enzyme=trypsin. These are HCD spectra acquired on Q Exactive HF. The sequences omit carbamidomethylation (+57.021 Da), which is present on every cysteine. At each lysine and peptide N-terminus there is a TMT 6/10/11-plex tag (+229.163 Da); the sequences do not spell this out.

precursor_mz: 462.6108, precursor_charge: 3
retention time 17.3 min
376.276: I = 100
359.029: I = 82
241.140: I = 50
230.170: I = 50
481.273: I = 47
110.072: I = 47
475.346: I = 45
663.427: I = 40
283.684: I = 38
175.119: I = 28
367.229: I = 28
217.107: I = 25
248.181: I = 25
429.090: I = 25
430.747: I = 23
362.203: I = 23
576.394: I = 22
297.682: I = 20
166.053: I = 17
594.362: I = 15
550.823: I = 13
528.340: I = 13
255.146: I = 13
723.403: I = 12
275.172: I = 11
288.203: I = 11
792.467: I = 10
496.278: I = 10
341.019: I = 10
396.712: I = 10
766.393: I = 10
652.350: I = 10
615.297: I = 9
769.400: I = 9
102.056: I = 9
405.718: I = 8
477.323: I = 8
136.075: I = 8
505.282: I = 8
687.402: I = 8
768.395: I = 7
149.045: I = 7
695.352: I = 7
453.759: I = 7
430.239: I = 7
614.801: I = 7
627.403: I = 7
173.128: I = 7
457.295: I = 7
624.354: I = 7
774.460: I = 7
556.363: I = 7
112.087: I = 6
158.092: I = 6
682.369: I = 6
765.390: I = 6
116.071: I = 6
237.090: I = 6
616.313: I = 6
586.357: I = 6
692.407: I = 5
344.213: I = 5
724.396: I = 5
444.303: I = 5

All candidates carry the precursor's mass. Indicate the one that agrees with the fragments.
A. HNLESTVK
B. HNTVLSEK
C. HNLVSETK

Which one? A, HNLESTVK.

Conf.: confident
Fragment ions: y1 (376.276), b2²⁺ (241.140), tag ion (230.170), b2 (481.273), H immonium (110.072), y2 (475.346), y4 (663.427), b1 (367.229), b4²⁺ (362.203), y3 (576.394), b3²⁺ (297.682), b3 (594.362), b4 (723.403), y5 (792.467), b5-H2O²⁺ (396.712), E immonium (102.056), b5²⁺ (405.718), y5-H2O (774.460)